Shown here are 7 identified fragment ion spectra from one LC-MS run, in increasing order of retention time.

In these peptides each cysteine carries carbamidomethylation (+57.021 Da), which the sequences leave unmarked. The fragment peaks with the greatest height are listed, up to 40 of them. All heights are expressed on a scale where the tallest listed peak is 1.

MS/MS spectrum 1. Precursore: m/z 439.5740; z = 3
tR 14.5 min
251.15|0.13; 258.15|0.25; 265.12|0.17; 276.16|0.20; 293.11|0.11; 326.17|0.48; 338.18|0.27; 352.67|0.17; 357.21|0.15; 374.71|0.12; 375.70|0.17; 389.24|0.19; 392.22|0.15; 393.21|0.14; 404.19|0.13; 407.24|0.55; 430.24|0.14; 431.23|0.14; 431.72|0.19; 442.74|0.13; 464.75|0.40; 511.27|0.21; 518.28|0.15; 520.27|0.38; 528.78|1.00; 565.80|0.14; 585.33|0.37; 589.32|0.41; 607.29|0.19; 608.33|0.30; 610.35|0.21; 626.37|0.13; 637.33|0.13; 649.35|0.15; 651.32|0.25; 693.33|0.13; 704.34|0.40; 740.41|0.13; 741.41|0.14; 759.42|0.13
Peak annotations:
mz,ion
407.24,y8++
464.75,y9++
528.78,y10++
585.33,y11++
520.27,y10-NH3++
Top candidate: FLQDTGGVPARR, 0.90
Probable second peptide in the scan: NADKQGLAELEK, charge 3, m/z 439.23; its peaks: y2 276.16, y3 389.24, y4 518.28, y5 589.32, y7 759.42

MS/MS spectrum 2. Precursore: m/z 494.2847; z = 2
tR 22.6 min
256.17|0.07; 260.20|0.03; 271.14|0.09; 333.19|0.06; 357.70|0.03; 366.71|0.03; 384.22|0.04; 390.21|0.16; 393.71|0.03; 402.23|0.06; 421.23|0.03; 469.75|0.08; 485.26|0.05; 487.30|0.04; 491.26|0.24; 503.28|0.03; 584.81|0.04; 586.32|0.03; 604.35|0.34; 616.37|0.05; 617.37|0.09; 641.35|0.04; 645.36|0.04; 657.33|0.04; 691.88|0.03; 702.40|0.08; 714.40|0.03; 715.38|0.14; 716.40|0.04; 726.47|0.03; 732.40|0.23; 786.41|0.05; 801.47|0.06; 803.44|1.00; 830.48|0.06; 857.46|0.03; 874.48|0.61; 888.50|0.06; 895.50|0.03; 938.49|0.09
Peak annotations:
mz,ion
333.19,y2
390.21,y3
491.26,y4
604.35,y5
732.40,y6
366.71,y6++
803.44,y7
402.23,y7++
874.48,y8
256.17,b3
384.22,b4
714.40,y6-H2O
715.38,y6-NH3
357.70,y6-H2O++
786.41,y7-NH3
393.71,y7-NH3++
857.46,y8-NH3
271.14,int(AAQ)
Top candidate: LAAQLTGWK, 0.99

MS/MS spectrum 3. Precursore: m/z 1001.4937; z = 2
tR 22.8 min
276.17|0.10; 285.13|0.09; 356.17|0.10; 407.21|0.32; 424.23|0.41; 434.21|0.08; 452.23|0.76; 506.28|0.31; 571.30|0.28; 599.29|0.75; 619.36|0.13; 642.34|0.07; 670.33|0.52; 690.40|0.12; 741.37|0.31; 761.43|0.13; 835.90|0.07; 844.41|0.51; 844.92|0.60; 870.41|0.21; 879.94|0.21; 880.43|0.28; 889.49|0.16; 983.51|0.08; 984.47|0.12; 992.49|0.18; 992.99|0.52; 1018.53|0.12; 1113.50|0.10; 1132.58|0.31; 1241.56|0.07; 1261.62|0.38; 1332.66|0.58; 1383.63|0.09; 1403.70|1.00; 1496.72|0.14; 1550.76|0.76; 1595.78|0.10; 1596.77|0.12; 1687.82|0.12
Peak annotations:
mz,ion
276.17,y2
407.21,y3
506.28,y4
619.36,y5
690.40,y6
761.43,y7
889.49,y8
1018.53,y9
1132.58,y10
1261.62,y11
1332.66,y12
1403.70,y13
1550.76,y14
1687.82,y15
844.41,y15++
879.94,y16++
452.23,b5
599.29,b6
670.33,b7
741.37,b8
870.41,b9
1113.50,b11
1241.56,b12
1383.63,b14
1496.72,b15
1595.78,b16
835.90,y15-NH3++
434.21,b5-H2O
424.23,a5
571.30,a6
642.34,a7
992.49,p-H2O++
992.99,p-NH3++
285.13,int(HF)
356.17,int(AHF)
844.92,y15++ M+1
880.43,y16++ M+1
Top candidate: SGVAHFAAENEQAAIVMTR, 0.99

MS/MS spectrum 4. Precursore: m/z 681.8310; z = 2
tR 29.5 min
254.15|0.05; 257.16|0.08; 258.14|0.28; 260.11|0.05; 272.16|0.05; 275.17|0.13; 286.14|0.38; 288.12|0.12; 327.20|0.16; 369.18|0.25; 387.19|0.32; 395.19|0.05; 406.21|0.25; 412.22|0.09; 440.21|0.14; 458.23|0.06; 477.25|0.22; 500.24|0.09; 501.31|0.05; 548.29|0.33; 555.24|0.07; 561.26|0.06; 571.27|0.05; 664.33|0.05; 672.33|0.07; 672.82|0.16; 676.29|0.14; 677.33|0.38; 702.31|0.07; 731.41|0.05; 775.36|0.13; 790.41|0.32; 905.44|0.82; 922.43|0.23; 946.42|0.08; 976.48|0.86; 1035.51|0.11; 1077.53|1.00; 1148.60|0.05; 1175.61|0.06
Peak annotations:
mz,ion
275.17,y2
406.21,y3
477.25,y4
548.29,y5
677.33,y6
790.41,y7
905.44,y8
976.48,y9
1077.53,y10
286.14,b3
387.19,b4
257.16,y2-H2O
369.18,b4-H2O
440.21,b5-H2O
555.24,b6-H2O
258.14,a3
672.82,p-H2O++
254.15,int(GLT-H2O)
260.11,int(MQ)
272.16,int(GLT)
288.12,int(TAD)
Top candidate: DGLTADLEAAMQK, 0.99

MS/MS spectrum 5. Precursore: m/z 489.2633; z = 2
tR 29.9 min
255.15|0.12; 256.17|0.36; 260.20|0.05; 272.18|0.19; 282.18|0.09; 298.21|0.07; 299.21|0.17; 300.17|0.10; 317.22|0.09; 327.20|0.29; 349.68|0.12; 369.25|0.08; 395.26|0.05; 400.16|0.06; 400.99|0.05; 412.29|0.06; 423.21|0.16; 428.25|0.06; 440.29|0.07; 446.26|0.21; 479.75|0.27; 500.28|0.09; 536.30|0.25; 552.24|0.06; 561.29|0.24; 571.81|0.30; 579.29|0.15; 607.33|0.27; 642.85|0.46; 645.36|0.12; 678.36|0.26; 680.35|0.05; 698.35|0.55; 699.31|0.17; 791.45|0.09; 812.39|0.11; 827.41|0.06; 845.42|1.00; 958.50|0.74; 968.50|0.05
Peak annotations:
mz,ion
579.29,y5
678.36,y6
791.45,y7
300.17,b2
561.29,y5-H2O
272.18,a2
Top candidate: WLVFADAR, 0.90

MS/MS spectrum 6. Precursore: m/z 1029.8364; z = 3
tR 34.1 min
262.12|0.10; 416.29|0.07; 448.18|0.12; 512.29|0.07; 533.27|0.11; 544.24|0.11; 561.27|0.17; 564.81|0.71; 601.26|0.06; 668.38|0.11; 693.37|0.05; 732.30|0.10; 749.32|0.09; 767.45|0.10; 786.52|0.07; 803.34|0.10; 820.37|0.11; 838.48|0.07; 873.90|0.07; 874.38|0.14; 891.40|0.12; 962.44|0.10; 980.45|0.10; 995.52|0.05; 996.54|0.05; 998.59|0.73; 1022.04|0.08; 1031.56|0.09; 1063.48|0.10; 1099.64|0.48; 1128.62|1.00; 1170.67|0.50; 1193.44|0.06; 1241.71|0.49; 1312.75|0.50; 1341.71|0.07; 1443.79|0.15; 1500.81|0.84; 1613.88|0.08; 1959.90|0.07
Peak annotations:
mz,ion
693.37,y5
1031.56,y8
1128.62,y9
564.81,y9++
1341.71,y11
512.29,b5
668.38,b7
767.45,b8
838.48,b9
996.54,b11
1959.90,b19
Top candidate: LPAMVGVVAGTCQGCNMNVPPQLYNQLR, 0.90

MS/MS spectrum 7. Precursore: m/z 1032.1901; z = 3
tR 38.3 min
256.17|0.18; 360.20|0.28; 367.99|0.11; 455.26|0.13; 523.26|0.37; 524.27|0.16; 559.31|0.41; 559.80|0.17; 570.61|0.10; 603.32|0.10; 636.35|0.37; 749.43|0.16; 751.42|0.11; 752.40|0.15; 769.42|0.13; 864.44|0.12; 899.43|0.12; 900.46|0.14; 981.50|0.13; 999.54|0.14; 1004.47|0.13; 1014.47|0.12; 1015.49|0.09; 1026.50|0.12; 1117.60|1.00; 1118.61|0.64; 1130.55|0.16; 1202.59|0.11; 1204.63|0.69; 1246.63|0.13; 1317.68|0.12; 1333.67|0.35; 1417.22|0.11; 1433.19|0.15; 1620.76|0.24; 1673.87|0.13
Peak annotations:
mz,ion
360.20,y3
523.26,y4
636.35,y5
749.43,y6
1117.60,y10
559.31,y10++
1204.63,y11
1333.67,y12
1620.76,y15
256.17,b3
455.26,b6
769.42,b9
900.46,b10
999.54,b11
751.42,b9-H2O
752.40,b9-NH3
1026.50,p-NH3+++
Top candidate: ALAAGANTVMVGSLFAGTEESPGDVILYQGR, 0.90

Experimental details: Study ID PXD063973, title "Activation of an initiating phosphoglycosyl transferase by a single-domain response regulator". The origin of the sample is Myxococcus xanthus DK 1622. Conditions of this sample: strain: DK1622 background; material: cells. Enzyme used for proteolysis: trypsin. Mass spectrometer Orbitrap Exploris 480, fragmentation HCD.